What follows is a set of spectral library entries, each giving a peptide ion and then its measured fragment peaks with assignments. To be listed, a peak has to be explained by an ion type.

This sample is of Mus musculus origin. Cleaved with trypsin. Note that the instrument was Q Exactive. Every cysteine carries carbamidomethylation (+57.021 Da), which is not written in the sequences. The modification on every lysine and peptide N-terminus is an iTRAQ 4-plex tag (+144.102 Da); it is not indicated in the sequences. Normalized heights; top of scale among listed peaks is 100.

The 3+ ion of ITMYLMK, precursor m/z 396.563
104.053	12	Imm-M
136.076	93	Imm-Y
145.108	23	tag ion
230.198	9	a1
258.193	17	b1
274.188	2	y1-17
291.215	100	y1
331.246	2	a2
341.230	19	b2-18
359.241	55	b2
404.245	2	y2-18
422.255	99	y2
462.287	22	a3
472.271	11	b3-18
490.281	40	b3
535.340	14	y3
625.350	10	a4
653.346	6	b4
698.404	1	y4
Confidence: firm, 99%

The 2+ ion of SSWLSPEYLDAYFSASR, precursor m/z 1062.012
120.081	16	Imm-F
136.075	15	Imm-Y
159.091	21	Imm-W
175.119	53	y1
227.102	15	int. PE
232.141	33	b1
319.173	52	b2
477.257	100	a3
487.245	19	b3-18
505.252	63	b3
618.335	16	b4
687.363	34	b5-18
801.387	98	y7
1192.561	16	y10
1418.661	45	y12
1505.686	20	y13
Confidence: firm, 99%

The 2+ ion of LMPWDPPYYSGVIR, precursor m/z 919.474
136.076	32	Imm-Y
145.108	35	tag ion
158.092	6	y1-17
159.091	10	Imm-W
175.119	18	y1
230.198	11	a1
258.193	21	b1
288.202	4	y2
358.177	6	int. PPY
389.233	8	b2
399.165	11	int. PWD
521.238	5	int. PPYY
531.328	4	y5
665.297	4	int. PPYYSG
787.392	5	b5
857.454	4	y7
954.503	6	y8
1033.543	4	y9-18
1034.533	16	y9-17
1051.556	100	y9
Confidence: firm, 99%